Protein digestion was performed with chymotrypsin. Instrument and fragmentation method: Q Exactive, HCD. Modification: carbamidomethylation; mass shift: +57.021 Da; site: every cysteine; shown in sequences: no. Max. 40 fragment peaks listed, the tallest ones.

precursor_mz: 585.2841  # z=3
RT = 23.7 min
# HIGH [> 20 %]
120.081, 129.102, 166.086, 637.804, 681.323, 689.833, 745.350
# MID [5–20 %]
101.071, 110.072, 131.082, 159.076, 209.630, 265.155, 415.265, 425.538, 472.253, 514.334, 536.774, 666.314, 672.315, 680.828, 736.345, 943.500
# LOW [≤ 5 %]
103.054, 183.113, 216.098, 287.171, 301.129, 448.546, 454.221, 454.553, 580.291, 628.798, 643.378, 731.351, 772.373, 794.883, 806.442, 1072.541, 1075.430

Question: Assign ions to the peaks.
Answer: 101.071 imm. Q, 110.072 imm. H, 120.081 imm. F, 131.082 a(2), 159.076 b(2), 166.086 y(1), 216.098 int SQ, 265.155 y(2), 287.171 b(3), 301.129 int YH, 415.265 b(4), 472.253 b(8)^2, 514.334 b(5), 536.774 b(9)^2, 580.291 b(10)^2, 628.798 b(11)-18^2, 637.804 b(11)^2, 643.378 b(6), 672.315 b(12)-18^2, 681.323 b(12)^2, 736.345 b(13)-18^2, 745.350 b(13)^2, 794.883 b(14)^2, 806.442 b(7), 943.500 b(8), 1072.541 b(9)

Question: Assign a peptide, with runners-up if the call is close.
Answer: SAKKVEYHESDSQVF (prob. 99%)